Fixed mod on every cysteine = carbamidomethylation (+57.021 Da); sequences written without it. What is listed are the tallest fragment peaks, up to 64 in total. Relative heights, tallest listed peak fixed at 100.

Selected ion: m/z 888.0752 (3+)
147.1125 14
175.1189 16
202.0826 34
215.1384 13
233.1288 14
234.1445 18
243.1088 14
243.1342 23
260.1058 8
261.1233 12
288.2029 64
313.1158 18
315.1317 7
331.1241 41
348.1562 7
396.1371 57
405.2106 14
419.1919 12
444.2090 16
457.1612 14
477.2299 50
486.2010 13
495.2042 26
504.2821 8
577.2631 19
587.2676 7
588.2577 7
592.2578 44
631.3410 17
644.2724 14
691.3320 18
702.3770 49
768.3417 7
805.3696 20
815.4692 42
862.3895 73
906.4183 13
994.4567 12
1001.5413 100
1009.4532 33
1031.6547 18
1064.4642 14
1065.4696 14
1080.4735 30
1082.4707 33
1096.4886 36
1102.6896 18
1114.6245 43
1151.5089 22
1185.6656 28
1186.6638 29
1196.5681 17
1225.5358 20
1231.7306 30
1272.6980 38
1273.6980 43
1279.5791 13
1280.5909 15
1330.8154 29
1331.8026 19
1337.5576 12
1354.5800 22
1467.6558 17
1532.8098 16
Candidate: QMMTLYQEGILEESFGNVDGGESK
Probability: 70%
Competing matches: QMMTIYQEGILEESFGNVDGGESK, probability 25%
Observed mass: 2661.204 Da
What each peak is under the best match:
147.1125: y1
234.1445: y2
260.1058: b2
315.1317: int(QEG)
331.1241: int(GGES)
405.2106: int(LYQ)
477.2299: y5
587.2676: b5-H2O
588.2577: b5-NH3
592.2578: y6
691.3320: y7
768.3417: b6
805.3696: y8
862.3895: y9
1009.4532: y10
1064.4642: b9-H2O
1065.4696: b9-H2O isotope
1082.4707: b9
1096.4886: y11
1225.5358: y12
1337.5576: y13-NH3
1354.5800: y13
1467.6558: y14
Probable co-eluting peptide: AGNPYSAIWIAEVDIR, 2+, precursor 887.96. Ions: y1 175.1189, b3 243.1088, y2 288.2029, y5 631.3410, y6 702.3770, y8 1001.5413, y9 1114.6245, y10 1185.6656, y11 1272.6980, y13 1532.8098

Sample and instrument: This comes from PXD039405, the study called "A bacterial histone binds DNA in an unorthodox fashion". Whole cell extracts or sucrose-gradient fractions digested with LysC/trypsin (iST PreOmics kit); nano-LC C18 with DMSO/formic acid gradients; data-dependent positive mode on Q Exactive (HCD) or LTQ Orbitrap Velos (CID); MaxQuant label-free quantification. The sample: organism: Bdellovibrio bacteriovorus; material: cells; extract: whole cell extract; method: Q Exactive, HCD, 120 min gradient. The proteins underwent trypsin digestion. Which fragmentation method? HCD.